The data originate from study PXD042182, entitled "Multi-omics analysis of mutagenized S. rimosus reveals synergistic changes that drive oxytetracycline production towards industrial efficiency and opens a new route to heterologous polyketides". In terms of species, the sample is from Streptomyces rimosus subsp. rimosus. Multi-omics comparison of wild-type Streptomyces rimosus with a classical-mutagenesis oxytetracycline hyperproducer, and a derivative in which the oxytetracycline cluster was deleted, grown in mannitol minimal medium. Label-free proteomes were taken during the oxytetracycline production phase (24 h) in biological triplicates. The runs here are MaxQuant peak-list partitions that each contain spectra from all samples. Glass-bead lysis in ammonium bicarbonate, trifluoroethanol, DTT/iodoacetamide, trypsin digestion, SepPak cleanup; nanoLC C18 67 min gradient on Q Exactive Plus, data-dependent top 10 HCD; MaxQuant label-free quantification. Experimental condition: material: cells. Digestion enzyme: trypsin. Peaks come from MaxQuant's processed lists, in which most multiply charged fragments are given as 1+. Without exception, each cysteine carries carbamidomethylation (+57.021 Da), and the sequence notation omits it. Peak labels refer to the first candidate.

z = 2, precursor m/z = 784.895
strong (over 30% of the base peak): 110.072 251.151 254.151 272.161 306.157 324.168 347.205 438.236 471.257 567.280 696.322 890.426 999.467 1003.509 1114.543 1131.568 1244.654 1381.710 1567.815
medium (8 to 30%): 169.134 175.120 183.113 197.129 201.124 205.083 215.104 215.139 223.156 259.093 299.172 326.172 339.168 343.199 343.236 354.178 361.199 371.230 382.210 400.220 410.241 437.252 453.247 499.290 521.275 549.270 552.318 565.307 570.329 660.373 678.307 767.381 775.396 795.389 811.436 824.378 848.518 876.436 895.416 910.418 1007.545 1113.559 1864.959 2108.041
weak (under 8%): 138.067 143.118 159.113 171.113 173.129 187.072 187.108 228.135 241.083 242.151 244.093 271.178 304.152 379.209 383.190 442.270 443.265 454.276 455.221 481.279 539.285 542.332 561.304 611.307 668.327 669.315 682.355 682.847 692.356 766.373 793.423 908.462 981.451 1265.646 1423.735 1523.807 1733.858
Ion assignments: 205.083 -> y2; 304.152 -> y3; 999.467 -> y10; 201.124 -> b2; 272.161 -> b3; 371.230 -> b4; 442.270 -> b5; 499.290 -> b6; 570.329 -> b7; 811.436 -> b10; 1007.545 -> b12; 1265.646 -> b14; 187.072 -> y2-H2O; 981.451 -> y10-H2O; 183.113 -> b2-H2O; 254.151 -> b3-H2O; 481.279 -> b6-H2O; 552.318 -> b7-H2O; 793.423 -> b10-H2O; 173.129 -> a2; 343.236 -> a4; 542.332 -> a7
Possible sequences:
1) VTAVAGAPSGPVEEVDA | near certain, 99%
Chemical formula: C67H109N17O26
Intensity explained: 18%
Organism: Streptomyces rimosus
Neutral mass: 1567.775 Da
Order not fixed by the main ion series: V1-T2, P8-G10, P11-V12, D16-A17